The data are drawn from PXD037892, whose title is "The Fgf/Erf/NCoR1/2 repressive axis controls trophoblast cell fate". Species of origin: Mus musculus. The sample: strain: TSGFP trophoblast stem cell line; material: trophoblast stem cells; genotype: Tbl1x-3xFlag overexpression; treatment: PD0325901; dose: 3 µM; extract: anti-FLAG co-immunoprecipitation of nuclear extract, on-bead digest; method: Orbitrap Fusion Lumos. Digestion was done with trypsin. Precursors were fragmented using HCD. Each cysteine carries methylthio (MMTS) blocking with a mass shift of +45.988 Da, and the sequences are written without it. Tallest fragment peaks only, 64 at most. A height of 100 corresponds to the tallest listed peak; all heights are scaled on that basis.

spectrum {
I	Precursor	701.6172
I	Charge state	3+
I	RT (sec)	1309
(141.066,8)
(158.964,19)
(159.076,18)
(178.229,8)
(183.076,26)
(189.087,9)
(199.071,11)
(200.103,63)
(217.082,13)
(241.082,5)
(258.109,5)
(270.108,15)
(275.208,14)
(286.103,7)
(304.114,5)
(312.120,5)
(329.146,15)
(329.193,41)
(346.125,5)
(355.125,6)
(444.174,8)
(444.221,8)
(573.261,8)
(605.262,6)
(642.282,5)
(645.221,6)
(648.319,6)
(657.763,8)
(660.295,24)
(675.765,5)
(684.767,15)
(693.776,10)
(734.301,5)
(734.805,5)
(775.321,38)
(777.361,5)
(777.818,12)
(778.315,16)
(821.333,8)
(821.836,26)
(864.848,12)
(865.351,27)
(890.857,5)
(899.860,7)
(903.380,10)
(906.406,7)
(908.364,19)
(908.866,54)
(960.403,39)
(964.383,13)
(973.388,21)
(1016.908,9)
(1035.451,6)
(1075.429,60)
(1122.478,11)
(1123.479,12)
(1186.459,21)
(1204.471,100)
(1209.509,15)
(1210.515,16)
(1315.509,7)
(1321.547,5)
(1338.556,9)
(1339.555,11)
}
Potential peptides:
1. ASESSSSEESSEEEEEDKK 0.99
Precursor mass error: +0.1 ppm
Explained intensity: 26%
Protein's organism: Mus musculus
Measured neutral mass: 2101.830 Da
Order not fixed by the main ion series: A1-S2, E15-D17
Identified fragments: [(141.07, "b2-H2O"), (159.08, "b2"), (270.11, "b3-H2O"), (275.21, "y2"), (286.10, "int SES-H2O"), (304.11, "int SES"), (346.13, "int SEE"), (444.17, "b5-H2O"), (605.26, "y10++"), (648.32, "y5"), (734.30, "y12++"), (734.81, "y12++ isotope"), (777.36, "y6"), (777.82, "y13++"), (778.32, "y13++ isotope"), (821.33, "y14++"), (864.85, "y15++"), (899.86, "y16-NH3++"), (906.41, "y7"), (908.36, "y16++"), (1035.45, "y8"), (1122.48, "y9"), (1123.48, "y9 isotope"), (1209.51, "y10"), (1210.52, "y10 isotope"), (1338.56, "y11"), (1339.56, "y11 isotope")]
Likely also present: AQEDGQDSEDGPR, charge 2, m/z 702.29; its peaks: b2 200.10, b3 329.15, y3 329.19, y4 444.22, y5 573.26, y6 660.30, y7 775.32, y8 903.38, y9 960.40, y10 1075.43, y11 1204.47